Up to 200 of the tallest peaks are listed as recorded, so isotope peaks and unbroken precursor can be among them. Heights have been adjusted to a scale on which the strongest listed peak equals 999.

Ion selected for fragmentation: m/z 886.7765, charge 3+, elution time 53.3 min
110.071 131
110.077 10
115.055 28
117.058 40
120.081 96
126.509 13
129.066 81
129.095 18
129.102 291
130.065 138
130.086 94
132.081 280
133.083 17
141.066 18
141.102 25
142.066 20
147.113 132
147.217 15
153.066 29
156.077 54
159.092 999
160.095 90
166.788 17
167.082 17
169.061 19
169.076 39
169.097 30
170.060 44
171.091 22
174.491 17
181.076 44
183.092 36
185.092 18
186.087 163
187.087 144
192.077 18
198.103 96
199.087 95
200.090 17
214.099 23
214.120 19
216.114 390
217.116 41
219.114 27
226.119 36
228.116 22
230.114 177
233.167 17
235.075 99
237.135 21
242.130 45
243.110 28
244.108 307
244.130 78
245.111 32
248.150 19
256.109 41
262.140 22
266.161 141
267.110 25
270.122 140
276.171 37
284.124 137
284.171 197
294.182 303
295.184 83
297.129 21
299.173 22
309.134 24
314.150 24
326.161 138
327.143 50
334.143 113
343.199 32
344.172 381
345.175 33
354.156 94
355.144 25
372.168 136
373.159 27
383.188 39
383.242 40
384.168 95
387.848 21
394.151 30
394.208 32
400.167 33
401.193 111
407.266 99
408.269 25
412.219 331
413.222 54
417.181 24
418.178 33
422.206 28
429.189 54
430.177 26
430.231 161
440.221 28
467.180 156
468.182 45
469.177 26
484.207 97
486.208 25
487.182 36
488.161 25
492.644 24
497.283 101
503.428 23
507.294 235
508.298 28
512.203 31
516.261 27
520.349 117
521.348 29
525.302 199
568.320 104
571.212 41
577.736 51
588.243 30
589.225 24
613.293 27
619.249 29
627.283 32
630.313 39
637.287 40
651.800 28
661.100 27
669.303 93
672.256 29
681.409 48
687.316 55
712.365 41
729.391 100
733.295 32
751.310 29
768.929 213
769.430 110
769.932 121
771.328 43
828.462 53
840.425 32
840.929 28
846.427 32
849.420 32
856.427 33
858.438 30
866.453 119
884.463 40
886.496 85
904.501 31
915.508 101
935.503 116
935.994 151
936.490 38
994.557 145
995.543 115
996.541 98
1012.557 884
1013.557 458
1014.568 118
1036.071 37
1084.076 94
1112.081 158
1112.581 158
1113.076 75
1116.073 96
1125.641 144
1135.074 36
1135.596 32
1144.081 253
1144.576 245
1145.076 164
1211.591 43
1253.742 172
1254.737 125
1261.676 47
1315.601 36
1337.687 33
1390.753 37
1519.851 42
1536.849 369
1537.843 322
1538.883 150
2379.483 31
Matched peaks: 147.11 [y1 +K], 284.17 [y2 +H], 383.24 [y3 +V], 497.28 [y4 +N], 568.32 [y5 +A], 681.41 [y6 +L], 828.46 [y7 +F], 915.51 [y8 +S], 1012.56 [y9 +P], 1125.64 [y10 +L], 1253.74 [y11 +K], 1536.85 [y14 +PAD], 768.93 [y14^2+], 935.50 [y17^2+ +SM[Oxidation]V], 1144.08 [y21^2+], 129.07 [b2 +AG], 372.17 [b4 +WG], 429.19 [b5 +G], 589.23 [b6 +C[Carbamidomethyl]], 129.10 [y1-H2O], 130.09 [y1-NH3], 266.16 [y2-H2O], 994.56 [y9-H2O], 995.54 [y9-NH3], 1112.08 [y21-CH4SO^2+], 1135.07 [y21-H2O^2+], 354.16 [b4-H2O], 571.21 [b6-H2O], 672.26 [b7-H2O], 771.33 [b8-H2O], 344.17 [a4], 401.19 [a5], 141.10 [int PA-CO], 167.08 [int PS-H2O], 169.10 [int PA], 185.09 [int PS], 186.09 [int AN], 214.12 [int NV], 216.11 [int GW-CO], 235.08 [int SM[Oxidation]], 237.14 [int VH], 244.11 [int GW], 244.13 [int DK], 284.12 [int PAD], 299.17 [int LAN], 334.14 [int VSM[Oxidation]], 412.22 [int PADK], 418.18 [int GC[Carbamidomethyl]TV], 525.30 [int PADKL], 110.07 [Imm-H], 120.08 [Imm-F], 159.09 [Imm-W], 160.10 [Imm-W 13C], 217.12 [int GW-CO 13C], 245.11 [int GW 13C], 345.18 [a4 13C], 413.22 [int PADK 13C], 769.43 [y14^2+ 13C], 769.93 [y14^2+ 13C2], 996.54 [y9-NH3 13C], 1013.56 [y9 13C], 1014.57 [y9 13C2], 1112.58 [y21-CH4SO^2+ 13C], 1113.08 [y21-CH4SO^2+ 13C2], 1144.58 [y21^2+ 13C], 1145.08 [y21^2+ 13C2], 1254.74 [y11 13C], 1537.84 [y14 13C]
Match: AGWGGC[Carbamidomethyl]TVSM[Oxidation]VPADKLPSFLANVHK
P(correct): 95%
PTMs: carbamidomethylation on C6 and oxidation on M10
Cleavages seen: 17 of 24
Source protein: N-acetylgalactosamine kinase (GALK2, Q01415)
Position in protein: 402-426
Protein's organism: Homo sapiens
Neutral mass: 2657.308 Da
Residues the ladder does not order: A1-G2, W3-G4, T7-V8, S9-V11, P12-D14

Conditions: The sample is from Homo sapiens. MS2 fragmentation method: HCD.